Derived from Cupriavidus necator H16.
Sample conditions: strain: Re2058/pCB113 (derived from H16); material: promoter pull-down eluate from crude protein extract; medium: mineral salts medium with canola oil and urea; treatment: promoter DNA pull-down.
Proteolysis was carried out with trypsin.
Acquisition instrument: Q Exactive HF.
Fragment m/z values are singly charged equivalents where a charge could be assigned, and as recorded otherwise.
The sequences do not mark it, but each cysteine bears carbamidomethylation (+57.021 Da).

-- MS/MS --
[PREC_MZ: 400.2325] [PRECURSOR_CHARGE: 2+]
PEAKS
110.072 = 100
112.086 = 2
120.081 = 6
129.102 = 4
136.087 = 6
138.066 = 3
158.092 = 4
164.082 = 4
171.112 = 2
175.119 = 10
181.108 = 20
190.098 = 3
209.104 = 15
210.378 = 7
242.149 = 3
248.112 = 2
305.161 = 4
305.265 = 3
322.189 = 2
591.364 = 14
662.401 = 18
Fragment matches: 110.072 imm(H), 112.086 imm(R-17), 120.081 imm(F), 158.092 y1-17, 171.112 int. GI, 175.119 y1, 181.108 a2, 209.104 b2, 242.149 int. AGI, 248.112 b3-18, 305.161 y2-17, 322.189 y2, 591.364 y5, 662.401 y6
Top candidate: HAGIVFR [firm]
Modified residues: none | Monoisotopic mass: 798.4501 Da | Mass error: +0.5 ppm | Explained intensity: 87% | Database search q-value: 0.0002 | Neutral mass: 798.450 Da | Order not fixed by the main ion series: G3-V5